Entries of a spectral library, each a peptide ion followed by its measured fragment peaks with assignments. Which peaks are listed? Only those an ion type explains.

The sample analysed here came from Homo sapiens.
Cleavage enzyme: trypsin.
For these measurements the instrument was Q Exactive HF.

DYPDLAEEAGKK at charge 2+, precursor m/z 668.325
{129.102, 24} y1-18
{130.086, 10} y1-17
{136.075, 13} imm(Y)
{147.113, 17} y1
{185.092, 14} int(PD-28)
{186.124, 3} int(GK)
{201.088, 2} int(AE)
{213.087, 57} int(PD)
{251.103, 100} a2
{275.207, 3} y2
{279.099, 11} b2
{300.156, 2} int(DLA)
{326.171, 17} int(PDL)
{330.129, 3} int(AEE)
{332.228, 8} y3
{397.210, 5} int(PDLA)
{403.268, 13} y4
{423.239, 3} y8^2+
{520.273, 8} y10-18^2+
{526.254, 3} int(PDLAE)
{529.280, 83} y10^2+
{532.308, 10} y5
{610.813, 6} y11^2+
{655.293, 3} int(PDLAEE)
{661.351, 21} y6
{732.388, 40} y7
{845.474, 35} y8
{960.497, 39} y9
{1057.552, 50} y10
Confidence in the match: 0.99

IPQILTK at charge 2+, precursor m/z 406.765
{101.071, 10} imm(Q)
{129.102, 72} y1-18
{130.086, 39} y1-17
{147.112, 76} y1
{183.149, 7} a2
{211.143, 13} b2
{248.159, 12} y2
{339.200, 67} b3
{341.711, 13} y6-17^2+
{350.223, 100} y6^2+
{361.244, 18} y3
{452.286, 15} b4
{474.329, 39} y4
{584.377, 8} y5-18
{602.381, 12} y5
{699.438, 56} y6
Confidence in the match: 0.99